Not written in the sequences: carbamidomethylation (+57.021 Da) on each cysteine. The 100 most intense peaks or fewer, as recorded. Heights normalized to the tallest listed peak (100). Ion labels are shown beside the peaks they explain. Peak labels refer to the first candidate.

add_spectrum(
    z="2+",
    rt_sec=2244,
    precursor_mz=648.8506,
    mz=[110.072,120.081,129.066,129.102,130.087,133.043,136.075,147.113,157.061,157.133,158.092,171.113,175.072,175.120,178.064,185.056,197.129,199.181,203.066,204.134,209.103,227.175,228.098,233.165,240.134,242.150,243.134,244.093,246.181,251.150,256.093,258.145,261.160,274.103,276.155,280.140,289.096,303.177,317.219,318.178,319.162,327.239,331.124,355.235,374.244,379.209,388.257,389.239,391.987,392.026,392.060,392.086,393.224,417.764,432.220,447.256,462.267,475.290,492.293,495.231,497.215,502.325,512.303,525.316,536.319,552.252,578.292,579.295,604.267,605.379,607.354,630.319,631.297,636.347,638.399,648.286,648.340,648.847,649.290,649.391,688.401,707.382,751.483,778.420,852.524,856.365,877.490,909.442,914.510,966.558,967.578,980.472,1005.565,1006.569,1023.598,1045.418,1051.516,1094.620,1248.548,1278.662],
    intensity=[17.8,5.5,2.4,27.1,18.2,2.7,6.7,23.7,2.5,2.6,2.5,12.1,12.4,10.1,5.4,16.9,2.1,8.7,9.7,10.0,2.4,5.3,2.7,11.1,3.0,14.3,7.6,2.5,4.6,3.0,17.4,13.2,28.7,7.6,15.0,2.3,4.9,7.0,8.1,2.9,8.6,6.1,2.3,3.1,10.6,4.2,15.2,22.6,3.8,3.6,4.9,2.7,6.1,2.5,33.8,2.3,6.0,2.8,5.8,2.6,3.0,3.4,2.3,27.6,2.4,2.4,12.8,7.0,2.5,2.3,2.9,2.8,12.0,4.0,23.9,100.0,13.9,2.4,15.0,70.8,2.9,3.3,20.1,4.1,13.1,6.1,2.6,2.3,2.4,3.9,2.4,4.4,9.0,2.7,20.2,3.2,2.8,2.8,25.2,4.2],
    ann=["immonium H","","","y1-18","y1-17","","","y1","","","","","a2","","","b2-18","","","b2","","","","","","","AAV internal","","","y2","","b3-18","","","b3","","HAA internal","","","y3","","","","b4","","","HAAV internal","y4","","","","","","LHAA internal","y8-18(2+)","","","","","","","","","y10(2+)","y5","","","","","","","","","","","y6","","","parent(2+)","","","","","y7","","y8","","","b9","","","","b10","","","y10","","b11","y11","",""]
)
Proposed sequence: DSAGNTLLHAAVK (0.99)
PTMs: none
Formula: C55H93N17O19
Calculated mass: 1295.6834 Da
Matched intensity: 34%
Backbone bonds with an ion: 11 of 12
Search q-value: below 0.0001
Observed mass: 1295.687 Da
Stretches of unproven order: D1-S2

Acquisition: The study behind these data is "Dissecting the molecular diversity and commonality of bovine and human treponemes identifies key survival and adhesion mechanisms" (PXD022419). Proteolysis was carried out with trypsin. Spectrometer: Q Exactive.